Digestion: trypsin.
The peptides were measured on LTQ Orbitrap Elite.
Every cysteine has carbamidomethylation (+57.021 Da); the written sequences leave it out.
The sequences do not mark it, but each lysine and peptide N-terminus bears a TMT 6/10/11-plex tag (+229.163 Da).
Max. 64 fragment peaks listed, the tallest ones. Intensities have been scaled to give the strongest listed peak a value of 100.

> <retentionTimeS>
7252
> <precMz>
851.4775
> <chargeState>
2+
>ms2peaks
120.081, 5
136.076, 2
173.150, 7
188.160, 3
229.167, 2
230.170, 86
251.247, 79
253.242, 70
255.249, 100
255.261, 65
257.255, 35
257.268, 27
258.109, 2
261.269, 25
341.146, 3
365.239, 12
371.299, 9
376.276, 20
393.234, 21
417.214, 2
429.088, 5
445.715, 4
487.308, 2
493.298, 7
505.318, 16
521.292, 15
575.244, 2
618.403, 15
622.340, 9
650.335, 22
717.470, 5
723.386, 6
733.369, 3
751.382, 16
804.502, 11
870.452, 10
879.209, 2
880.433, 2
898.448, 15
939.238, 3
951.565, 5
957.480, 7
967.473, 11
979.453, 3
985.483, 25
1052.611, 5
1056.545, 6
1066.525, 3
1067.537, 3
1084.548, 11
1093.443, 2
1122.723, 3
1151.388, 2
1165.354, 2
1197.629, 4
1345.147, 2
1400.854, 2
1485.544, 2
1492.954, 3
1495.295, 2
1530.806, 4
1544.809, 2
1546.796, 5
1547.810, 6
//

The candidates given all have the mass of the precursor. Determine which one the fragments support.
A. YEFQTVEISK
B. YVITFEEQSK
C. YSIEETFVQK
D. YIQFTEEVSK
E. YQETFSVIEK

Candidate E. b and y ion matches: 4 for A, 2 for B, 2 for C, 2 for D and 15 for E.

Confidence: 99%
Marked peaks: immonium F (120.081); immonium Y (136.076); tag ion (230.170); a_1 (365.239); y_1 (376.276); b_1 (393.234); y_2-H2O (487.308); a_2 (493.298); y_2 (505.318); b_2 (521.292); y_3 (618.403); a_3 (622.340); b_3 (650.335); y_4 (717.470); a_4 (723.386); b_4-H2O (733.369); b_4 (751.382); y_5 (804.502); a_5 (870.452); b_5-H2O (880.433); b_5 (898.448); y_6 (951.565); b_6-H2O (967.473); b_6 (985.483); y_7 (1052.611); b_7 (1084.548); b_8 (1197.629)